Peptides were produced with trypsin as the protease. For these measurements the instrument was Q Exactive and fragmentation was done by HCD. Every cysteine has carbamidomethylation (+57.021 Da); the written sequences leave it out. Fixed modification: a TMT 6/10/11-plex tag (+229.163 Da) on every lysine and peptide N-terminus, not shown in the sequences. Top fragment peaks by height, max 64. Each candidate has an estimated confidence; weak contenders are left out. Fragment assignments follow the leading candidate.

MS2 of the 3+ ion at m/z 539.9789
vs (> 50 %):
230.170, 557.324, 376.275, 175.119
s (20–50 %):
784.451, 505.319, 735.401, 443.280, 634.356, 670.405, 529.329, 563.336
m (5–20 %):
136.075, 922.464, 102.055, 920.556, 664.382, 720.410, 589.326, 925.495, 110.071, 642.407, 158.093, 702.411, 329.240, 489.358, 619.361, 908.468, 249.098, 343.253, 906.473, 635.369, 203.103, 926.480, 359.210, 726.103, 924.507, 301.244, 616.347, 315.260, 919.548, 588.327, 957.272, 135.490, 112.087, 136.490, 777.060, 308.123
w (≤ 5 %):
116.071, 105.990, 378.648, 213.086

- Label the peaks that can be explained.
  376.28: y1 +K, 505.32: y2 +E, 634.36: y3 +E, 735.40: y4 +T, 588.33: y8 2+, 329.24: b1 +V, 443.28: b2 +N, 557.32: b3 +N, 670.41: b4 +L, 784.45: b5 +N, 616.35: y3-H2O, 301.24: a1, 529.33: a3, 102.06: imm E, 230.17: cleaved tag

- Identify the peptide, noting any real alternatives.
  - VNNLNVTEEK | near certain

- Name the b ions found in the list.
  b1, b2, b3, b4 and b5.

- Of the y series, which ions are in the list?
  y1, y2, y3, y4 and y8.